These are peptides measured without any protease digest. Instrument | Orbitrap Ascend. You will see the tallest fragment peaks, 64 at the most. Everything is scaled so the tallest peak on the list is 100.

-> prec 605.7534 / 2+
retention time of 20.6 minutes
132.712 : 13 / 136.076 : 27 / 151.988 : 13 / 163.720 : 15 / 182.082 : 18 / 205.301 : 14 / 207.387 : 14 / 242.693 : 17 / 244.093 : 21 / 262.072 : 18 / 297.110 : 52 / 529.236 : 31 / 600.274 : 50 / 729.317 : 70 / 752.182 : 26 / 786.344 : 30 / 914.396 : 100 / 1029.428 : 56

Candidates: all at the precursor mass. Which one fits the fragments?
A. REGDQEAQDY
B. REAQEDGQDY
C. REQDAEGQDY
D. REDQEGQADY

Option: C; peptide: REQDAEGQDY. How many b and y ions does each candidate match? 5 for A, 6 for B, 8 for C and 5 for D.

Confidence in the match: 0.99
Labelled peaks: 136.076 (immonium Y), 182.082 (y1), 244.093 (int QD), 297.110 (y2), 529.236 (b4), 600.274 (b5), 729.317 (b6), 786.344 (b7), 914.396 (b8), 1029.428 (b9)